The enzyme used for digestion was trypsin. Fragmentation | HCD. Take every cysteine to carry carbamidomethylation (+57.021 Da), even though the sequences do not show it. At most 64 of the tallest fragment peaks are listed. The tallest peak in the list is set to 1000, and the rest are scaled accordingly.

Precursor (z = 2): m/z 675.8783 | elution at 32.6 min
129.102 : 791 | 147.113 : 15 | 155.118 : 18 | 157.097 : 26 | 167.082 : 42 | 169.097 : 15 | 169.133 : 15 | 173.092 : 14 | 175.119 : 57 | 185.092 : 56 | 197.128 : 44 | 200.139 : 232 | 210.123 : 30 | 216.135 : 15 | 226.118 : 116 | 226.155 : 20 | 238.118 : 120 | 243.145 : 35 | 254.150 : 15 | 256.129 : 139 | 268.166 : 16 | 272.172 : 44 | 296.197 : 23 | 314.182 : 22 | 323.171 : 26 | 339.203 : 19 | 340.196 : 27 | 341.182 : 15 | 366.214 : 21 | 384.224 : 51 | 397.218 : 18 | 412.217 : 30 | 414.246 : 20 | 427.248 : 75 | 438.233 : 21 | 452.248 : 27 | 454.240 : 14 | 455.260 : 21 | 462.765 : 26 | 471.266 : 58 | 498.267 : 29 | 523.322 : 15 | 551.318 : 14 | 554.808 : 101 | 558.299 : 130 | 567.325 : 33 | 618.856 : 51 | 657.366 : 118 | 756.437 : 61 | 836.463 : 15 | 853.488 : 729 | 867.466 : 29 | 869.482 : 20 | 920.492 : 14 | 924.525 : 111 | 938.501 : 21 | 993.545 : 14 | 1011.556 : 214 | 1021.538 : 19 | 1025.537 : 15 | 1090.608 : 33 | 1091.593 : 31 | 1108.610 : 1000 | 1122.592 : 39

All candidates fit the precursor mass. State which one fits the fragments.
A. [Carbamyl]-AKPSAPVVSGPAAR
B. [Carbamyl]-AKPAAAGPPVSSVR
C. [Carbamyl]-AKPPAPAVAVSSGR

Answer: A

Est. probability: 99%
Assigned peaks:
y12	1108.610
y9	853.488
y11	1011.556
PSA internal	256.129
y6	558.299
PSA-H2O internal	238.118
y7	657.366
b2-NH3	226.118
y10	924.525
y12++	554.808
y9++	427.248
y8	756.437
y5	471.266
y1	175.119
PS internal	185.092
y13++	618.856
KPSA internal	384.224
PV internal	197.128
PS-H2O internal	167.082
b2	243.145
y12-H2O	1090.608
y12-NH3	1091.593
b5	498.267
b3	340.196
PSAPV internal	452.248
y10++	462.765
PS-CO internal	157.097
b3-NH3	323.171
PVV internal	296.197
y4	414.246
KP internal	226.155
y4-NH3	397.218
APV internal	268.166
AP internal	169.097
VSGP internal	341.182
y9-NH3	836.463
PV-CO internal	169.133
y11-H2O	993.545
y5-NH3	454.240
PSAPVV internal	551.318